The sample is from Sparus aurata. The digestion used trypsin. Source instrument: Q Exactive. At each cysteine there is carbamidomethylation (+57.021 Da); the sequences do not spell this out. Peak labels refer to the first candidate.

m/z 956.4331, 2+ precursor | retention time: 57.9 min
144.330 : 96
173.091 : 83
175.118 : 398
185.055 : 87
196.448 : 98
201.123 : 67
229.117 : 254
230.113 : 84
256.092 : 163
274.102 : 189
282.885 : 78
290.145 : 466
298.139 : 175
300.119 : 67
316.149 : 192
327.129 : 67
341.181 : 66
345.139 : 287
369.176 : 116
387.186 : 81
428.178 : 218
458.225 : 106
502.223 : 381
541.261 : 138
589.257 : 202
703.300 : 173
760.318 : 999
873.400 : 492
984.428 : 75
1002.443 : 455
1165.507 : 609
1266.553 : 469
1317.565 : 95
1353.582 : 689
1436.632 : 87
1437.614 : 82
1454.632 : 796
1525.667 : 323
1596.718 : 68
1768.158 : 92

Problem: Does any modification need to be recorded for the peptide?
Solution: No.

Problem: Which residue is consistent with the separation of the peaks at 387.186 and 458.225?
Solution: Gap: 71.039 | Match: alanine (A) | Residue mass: 71.037

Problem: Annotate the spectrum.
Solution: y(1) (175.118), y(2) (290.145), y(4) (502.223), y(5) (589.257), y(6) (703.300), y(7) (760.318), y(8) (873.400), y(9) (1002.443), y(10) (1165.507), y(11) (1266.553), y(12) (1353.582), y(13) (1454.632), y(14) (1525.667), y(15) (1596.718), b(2) (229.117), b(3) (316.149), b(4) (387.186), b(5) (458.225), y(9)-H2O (984.428), y(13)-H2O (1436.632), y(13)-NH3 (1437.614), b(3)-H2O (298.139), b(4)-H2O (369.176), b(6)-H2O (541.261), a(2) (201.123), internal-AT (173.091), internal-SAA (230.113), internal-DSA-H2O (256.092), internal-DSA (274.102), internal-SPD (300.119), internal-DSAA (345.139)

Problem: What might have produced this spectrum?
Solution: {"IDSAATSTYEIGNSPDDR": "confident"}

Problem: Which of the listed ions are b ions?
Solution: b2, b3, b4 and b5.

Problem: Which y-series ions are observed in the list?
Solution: y1, y2, y4, y5, y6, y7, y8, y9, y10, y11, y12, y13, y14 and y15.

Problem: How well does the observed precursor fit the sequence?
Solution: A theoretical m/z of 956.4320 puts the error at +1.2 ppm.

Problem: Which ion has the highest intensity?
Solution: The m/z 760.318 peak is y(7), meaning the last 7 residues (GNSPDDR), charge 1+.